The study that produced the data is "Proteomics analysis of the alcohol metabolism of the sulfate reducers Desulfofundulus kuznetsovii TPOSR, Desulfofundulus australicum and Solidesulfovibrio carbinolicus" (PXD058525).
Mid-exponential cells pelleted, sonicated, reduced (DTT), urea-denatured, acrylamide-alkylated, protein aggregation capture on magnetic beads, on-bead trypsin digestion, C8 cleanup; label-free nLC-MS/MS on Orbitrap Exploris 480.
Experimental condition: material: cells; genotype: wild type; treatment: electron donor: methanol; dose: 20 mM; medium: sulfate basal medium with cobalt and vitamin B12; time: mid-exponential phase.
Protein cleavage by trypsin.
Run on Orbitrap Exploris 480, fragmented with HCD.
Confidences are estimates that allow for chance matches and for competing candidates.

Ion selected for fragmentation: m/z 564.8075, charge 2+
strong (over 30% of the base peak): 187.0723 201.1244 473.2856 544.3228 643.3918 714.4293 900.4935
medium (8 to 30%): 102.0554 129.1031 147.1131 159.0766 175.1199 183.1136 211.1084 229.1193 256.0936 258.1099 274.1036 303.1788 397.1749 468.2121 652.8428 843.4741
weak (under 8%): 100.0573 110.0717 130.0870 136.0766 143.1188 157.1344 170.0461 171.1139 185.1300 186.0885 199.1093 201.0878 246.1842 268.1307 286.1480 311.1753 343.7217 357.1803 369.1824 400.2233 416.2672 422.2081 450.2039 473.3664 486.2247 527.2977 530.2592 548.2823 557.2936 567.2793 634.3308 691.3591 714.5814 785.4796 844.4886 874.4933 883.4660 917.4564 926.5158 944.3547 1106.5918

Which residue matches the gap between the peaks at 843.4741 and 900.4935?
Difference 57.0194, in line with glycine (G) (residue mass 57.0215).

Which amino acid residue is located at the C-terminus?
Arginine, i.e. R.

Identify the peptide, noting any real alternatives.
EVGEAVAGIQR
Match confidence: confident, 99%

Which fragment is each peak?
175.1199 y1; 303.1788 y2; 416.2672 y3; 473.2856 y4; 544.3228 y5; 643.3918 y6; 714.4293 y7; 843.4741 y8; 900.4935 y9; 229.1193 b2; 486.2247 b5; 527.2977 y5-NH3; 883.4660 y9-NH3; 211.1084 b2-H2O; 268.1307 b3-H2O; 397.1749 b4-H2O; 468.2121 b5-H2O; 567.2793 b6-H2O; 102.0554 a1; 201.1244 a2; 143.1188 internal AV-CO; 159.0766 internal GE-CO; 171.1139 internal AV; 187.0723 internal GE; 201.0878 internal EA; 258.1099 internal GEA; 357.1803 internal VGEA

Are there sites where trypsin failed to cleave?
The peptide contains none.